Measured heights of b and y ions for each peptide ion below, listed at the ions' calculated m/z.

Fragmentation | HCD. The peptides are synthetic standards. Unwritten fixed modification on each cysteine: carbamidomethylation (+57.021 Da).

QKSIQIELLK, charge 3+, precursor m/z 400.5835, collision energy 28
147.113 61 y1
187.144 1 y3++
257.161 4 b2
260.197 58 y2
293.171 6 b5++
308.207 9 y5++
344.193 20 b3
349.713 2 b6++
372.237 2 y6++
373.281 58 y3
414.235 2 b7++
457.277 24 b4
502.324 100 y4
536.342 10 y9++
585.336 12 b5
615.408 88 y5
698.420 1 b6
743.466 15 y6
827.462 2 b7
856.550 3 y7
943.582 8 y8

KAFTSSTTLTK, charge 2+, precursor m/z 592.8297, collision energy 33
147.113 34 y1
200.139 21 b2
248.160 52 y2
347.208 13 b3
361.245 16 y3
448.255 5 b4
462.292 16 y4
519.777 3 b10++
535.287 3 b5
563.340 11 y5
622.320 3 b6
650.372 21 y6
723.367 7 b7
737.404 46 y7
824.415 25 b8
838.452 64 y8
937.499 20 b9
985.520 100 y9
1038.547 16 b10
1056.557 87 y10

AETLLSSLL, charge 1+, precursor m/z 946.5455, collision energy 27
302.135 30 b3
415.219 89 b4
528.303 86 b5
532.334 70 y5
615.335 65 b6
645.418 24 y6
702.367 92 b7
815.451 100 b8

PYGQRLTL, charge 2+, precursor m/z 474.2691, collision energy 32
132.102 4 y1
261.123 7 b2
301.656 3 b5++
318.145 2 b3
358.198 2 b6++
408.722 4 b7++
502.335 2 y4
602.305 2 b5
630.393 3 y5
687.415 92 y6
715.389 1 b6
816.436 3 b7
850.478 100 y7

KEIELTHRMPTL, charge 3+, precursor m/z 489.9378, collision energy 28
132.102 45 y1
233.150 9 y2
330.202 23 y3
377.705 27 y6++
426.235 9 b7++
428.229 14 y7++
461.243 14 y4
500.271 14 b4
504.285 18 b8++
549.292 14 y9++
569.805 27 b9++
605.834 59 y10++
613.356 14 b5
617.344 23 y5
618.332 14 b10++
668.856 45 b11++
670.356 100 y11++
754.403 27 y6
855.451 14 y7

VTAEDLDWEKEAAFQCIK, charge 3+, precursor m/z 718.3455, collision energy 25
147.113 2 y1
201.123 28 b2
260.197 1 y2
401.203 2 b4
420.228 3 y3
516.230 1 b5
547.787 2 y9++
548.286 4 y4
612.308 1 y10++
658.804 2 b11++
694.322 1 b12++
695.354 7 y5
705.348 6 y11++
762.861 6 y12++
766.392 7 y6
819.403 8 y13++
837.429 5 y7
876.917 19 y14++
941.438 25 y15++
966.471 5 y8
976.957 100 y16++
1027.480 41 y17++
1094.566 2 y9
1223.609 2 y10
1409.688 1 y11

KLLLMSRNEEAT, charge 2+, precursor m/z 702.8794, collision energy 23
120.066 7 y1
191.103 3 y2
242.186 11 b2
320.145 3 y3
355.270 12 b3
468.354 10 b4
543.310 7 b9++
607.832 48 b10++
643.350 100 b11++
719.332 3 y6
806.364 15 y7
937.404 22 y8
1050.488 20 y9
1085.614 3 b9
1163.573 24 y10
1276.657 11 y11

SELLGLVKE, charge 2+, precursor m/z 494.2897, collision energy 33
148.060 5 y1
217.082 100 b2
276.155 55 y2
330.166 37 b3
375.224 18 y3
443.250 1 b4
488.308 5 y4
500.271 3 b5
545.329 55 y5
613.356 2 b6
658.413 37 y6
771.497 38 y7
900.540 1 y8

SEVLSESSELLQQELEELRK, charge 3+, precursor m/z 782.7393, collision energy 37
147.113 1 y1
217.082 100 b2
303.214 5 y2
316.150 27 b3
416.298 8 y3
429.234 2 b4
545.341 8 y4
643.359 2 y10++
674.383 7 y5
699.901 2 y11++
787.467 9 y6
807.938 1 y13++
851.455 2 y14++
916.510 10 y7
959.492 3 y16++
1044.568 15 y8
1172.627 17 y9
1285.711 14 y10
1398.795 5 y11
1527.838 2 y12
1614.870 1 y13
1701.902 1 y14

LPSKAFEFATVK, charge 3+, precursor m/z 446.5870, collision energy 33
147.113 58 y1
211.144 7 b2
246.181 30 y2
283.171 5 y5++
347.229 31 y3
418.266 32 y4
426.271 2 b4
520.792 41 y9++
564.308 47 y10++
565.334 50 y5
612.835 81 y11++
694.377 34 y6
773.419 4 b7
841.445 67 y7
912.483 100 y8
1040.578 21 y9
1127.609 28 y10

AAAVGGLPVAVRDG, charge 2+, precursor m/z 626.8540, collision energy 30
143.081 14 b2
214.119 51 b3
313.187 9 b4
370.208 4 b5
413.743 11 y8++
427.230 4 b6
442.253 4 y9++
470.764 2 y10++
520.298 6 y11++
555.817 3 y12++
637.367 1 b8
826.478 32 y8
883.500 26 y9
940.521 100 y10
1039.589 12 y11
1110.627 5 y12

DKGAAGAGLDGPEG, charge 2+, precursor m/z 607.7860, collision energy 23
205.082 3 y2
244.129 16 b2
286.145 1 b7++
301.151 4 b3
302.135 99 y3
359.156 75 y4
372.188 41 b4
428.712 1 b10++
443.225 62 b5
457.222 12 b11++
474.183 48 y5
500.246 19 b6
505.749 22 b12++
570.270 100 b13++
571.283 100 b7
587.267 11 y6
628.305 15 b8
644.289 60 y7
715.326 12 y8
741.389 56 b9
772.347 33 y9
843.384 22 y10
856.416 60 b10
913.437 64 b11
971.443 8 y12

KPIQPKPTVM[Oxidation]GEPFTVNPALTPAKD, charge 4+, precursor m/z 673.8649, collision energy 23
134.045 6 y1
262.140 6 y2
333.177 1 y3
406.729 87 y8++
430.230 30 y4
441.576 3 b12+++
463.751 42 y9++
467.298 1 b4
513.285 6 y10++
531.277 25 y5
556.632 16 b15+++
589.655 3 b16+++
627.669 9 b17+++
644.361 27 y6
660.020 12 b18+++
661.860 22 b12++
683.699 9 b19+++
710.387 4 b13++
715.398 15 y7
755.077 4 b21+++
783.921 52 b14++
812.451 100 y8
834.445 93 b15++
883.979 73 b16++
926.494 31 y9
941.001 67 b17++
1025.046 3 b19++
1025.563 6 y10
1126.610 3 y11
1322.714 1 b12

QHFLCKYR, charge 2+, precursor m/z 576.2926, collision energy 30
175.119 13 y1
266.125 12 b2
338.182 10 y2
413.193 8 b3
443.734 6 y6++
466.277 12 y3
512.263 29 y7++
626.308 37 y4
739.392 48 y5
886.460 100 y6